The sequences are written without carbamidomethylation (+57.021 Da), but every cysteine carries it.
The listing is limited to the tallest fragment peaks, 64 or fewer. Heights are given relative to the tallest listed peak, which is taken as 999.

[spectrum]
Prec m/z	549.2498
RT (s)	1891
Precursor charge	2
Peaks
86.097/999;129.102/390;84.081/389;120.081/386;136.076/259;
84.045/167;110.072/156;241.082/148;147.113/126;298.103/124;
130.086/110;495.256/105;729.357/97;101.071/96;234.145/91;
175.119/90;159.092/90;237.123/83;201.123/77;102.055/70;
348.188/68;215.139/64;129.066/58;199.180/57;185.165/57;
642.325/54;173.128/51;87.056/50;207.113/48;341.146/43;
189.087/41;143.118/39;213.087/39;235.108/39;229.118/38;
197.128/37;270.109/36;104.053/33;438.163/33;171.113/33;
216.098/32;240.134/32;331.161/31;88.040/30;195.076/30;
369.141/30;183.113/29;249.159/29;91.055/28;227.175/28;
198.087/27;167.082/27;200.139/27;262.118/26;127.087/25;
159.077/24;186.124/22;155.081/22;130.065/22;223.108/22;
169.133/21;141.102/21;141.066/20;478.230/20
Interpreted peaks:
- 129.102: y1-H2O
- 84.081: Imm-K-NH3
- 120.081: Imm-F
- 84.045: a1
- 241.082: b2
- 147.113: y1
- 298.103: b3
- 130.086: y1-NH3
- 495.256: y4
- 729.357: y6
- 101.071: Imm-Q
- 234.145: y2
- 102.055: Imm-E
- 348.188: y3
- 642.325: y5
- 87.056: Imm-N
- 341.146: a4
- 213.087: a2
- 270.109: a3
- 438.163: b5-H2O
- 216.098: internal GAS
- 331.161: y3-NH3
- 369.141: b4
- 198.087: internal GAS-H2O
- 478.230: y4-NH3
Possible peptides:
- (pyro)-QEGASFFNSK, 99%
Mods: cyclisation to pyroglutamate on the N-terminus
Elemental formula: C49H68N12O17
Monoisotopic mass: 1096.4825 Da
Mass error: +2.3 ppm
Protein match: 40S ribosomal protein S11, putative (PF3D7_0317600, O77381)
Taxon: Plasmodium falciparum
Measured neutral mass: 1096.485 Da

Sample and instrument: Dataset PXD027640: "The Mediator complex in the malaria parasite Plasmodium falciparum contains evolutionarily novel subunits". The sample was sourced from Plasmodium falciparum 3D7. Sample conditions: strain: 3D7; genotype: PfMed31 HA-tagged; treatment: bait: PfMed31-HA. Digestion enzyme: trypsin. Spectrometer: Q Exactive.